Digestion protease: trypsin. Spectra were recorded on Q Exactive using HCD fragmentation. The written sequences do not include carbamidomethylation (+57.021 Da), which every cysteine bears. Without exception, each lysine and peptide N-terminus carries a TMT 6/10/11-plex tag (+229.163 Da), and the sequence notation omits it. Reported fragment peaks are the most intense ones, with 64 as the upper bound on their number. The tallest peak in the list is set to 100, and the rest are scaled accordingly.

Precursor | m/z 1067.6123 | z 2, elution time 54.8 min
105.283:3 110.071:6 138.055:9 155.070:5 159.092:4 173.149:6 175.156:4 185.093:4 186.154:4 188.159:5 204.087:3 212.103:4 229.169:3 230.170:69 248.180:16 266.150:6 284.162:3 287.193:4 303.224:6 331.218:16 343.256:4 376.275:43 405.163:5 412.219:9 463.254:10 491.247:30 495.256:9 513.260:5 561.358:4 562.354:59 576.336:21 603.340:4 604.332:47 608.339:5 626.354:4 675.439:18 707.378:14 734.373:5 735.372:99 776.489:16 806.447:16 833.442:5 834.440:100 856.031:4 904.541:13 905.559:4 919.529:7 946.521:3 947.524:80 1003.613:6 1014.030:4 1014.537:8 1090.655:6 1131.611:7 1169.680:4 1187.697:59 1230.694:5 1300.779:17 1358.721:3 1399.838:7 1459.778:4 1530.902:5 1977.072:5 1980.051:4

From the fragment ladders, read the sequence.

The precursor's neutral mass is 2133.210 Da, given m/z 1067.6123 and charge 2+.

y series read C-terminus first; origin at water plus a proton (19.018):
y1 376.275: +357.257 = K(+229.16)
y2 562.354: +186.079 = W
y3 675.439: +113.085 = L/I
y4 776.489: +101.050 = T
y5 904.541: +128.052 = Q
y6 1003.613: +99.072 = V
y7 1090.655: +87.042 = S
y8 1187.697: +97.042 = P
y9 1300.779: +113.082 = L/I
y10 1399.838: +99.059 = V
From the final y ion to the whole peptide (MH+): 734.38 = a gap, not read here

b ladder as read from the N-terminus, with a proton (1.007) as the base:
b1 331.218: +330.211 = T with the terminal +229.16
b2 491.247: +160.029 = C(+57.02)
b3 604.332: +113.085 = L/I
b4 735.372: +131.040 = M
b5 834.440: +99.068 = V
b6 947.524: +113.084 = L/I
b8 1131.611: +184.087 = a gap consistent with P + S
b ion 1459.778: +328.167 = a gap, not read here
Mass difference, last b ion to MH+ minus H2O: 656.43 = a gap, not read here

The match is the peptide TCLMVLPSVQTIWK. Its calculated mass is 2133.210 Da. Caveat: nothing in these steps tells L from I.

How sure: high
Fragment ions: 376.275: y1 +K | 562.354: y2 +W | 675.439: y3 +I | 776.489: y4 +T | 904.541: y5 +Q | 1003.613: y6 +V | 1090.655: y7 +S | 1187.697: y8 +P | 1300.779: y9 +L | 1399.838: y10 +V | 1530.902: y11 +M | 331.218: b1 +T | 491.247: b2 +C | 604.332: b3 +L | 735.372: b4 +M | 834.440: b5 +V | 947.524: b6 +L | 1131.611: b8 +PS | 1459.778: b11 +VQT | 1169.680: y8-H2O | 303.224: a1 | 463.254: a2 | 576.336: a3 | 707.378: a4 | 806.447: a5 | 919.529: a6 | 185.093: int. PS | 266.150: int. PSV-H2O | 284.162: int. PSV | 405.163: int. CLM | 412.219: int. PSVQ | 626.354: int. PSVQTI | 159.092: immonium W | 230.170: whole tag